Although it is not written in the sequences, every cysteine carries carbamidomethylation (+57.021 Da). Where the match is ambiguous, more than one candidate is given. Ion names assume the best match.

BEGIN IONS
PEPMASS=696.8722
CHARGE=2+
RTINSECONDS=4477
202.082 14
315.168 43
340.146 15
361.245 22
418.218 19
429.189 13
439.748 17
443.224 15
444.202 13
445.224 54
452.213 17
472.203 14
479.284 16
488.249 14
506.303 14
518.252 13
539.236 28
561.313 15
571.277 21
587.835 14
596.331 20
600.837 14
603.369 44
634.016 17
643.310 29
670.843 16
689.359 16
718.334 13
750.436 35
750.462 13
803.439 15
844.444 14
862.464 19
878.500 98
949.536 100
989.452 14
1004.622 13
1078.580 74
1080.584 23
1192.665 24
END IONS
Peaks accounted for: 361.245 (y3); 603.369 (y5); 750.436 (y6); 878.500 (y7); 439.748 (y7^2+); 949.536 (y8); 1078.580 (y9); 596.331 (y10^2+); 202.082 (b2); 315.168 (b3); 444.202 (b4); 643.310 (b6)
Peptide candidates:
#1 NSLEAQFLELTK: confident
PTMs: none; Chemical formula: C62H101N15O21; Calculated monoisotopic mass: 1391.7296 Da; Intensity explained: 51%; Cleavages seen: 7 of 11

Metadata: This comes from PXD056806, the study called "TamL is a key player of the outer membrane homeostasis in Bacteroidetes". The sample comes from Flavobacterium johnsoniae. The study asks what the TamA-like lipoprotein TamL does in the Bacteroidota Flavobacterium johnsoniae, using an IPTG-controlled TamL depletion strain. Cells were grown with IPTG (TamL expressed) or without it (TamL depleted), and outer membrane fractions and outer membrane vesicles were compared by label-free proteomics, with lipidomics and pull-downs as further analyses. The sample: medium: CYE medium. Digestion of the proteins employed trypsin. Note that the instrument was timsTOF Pro.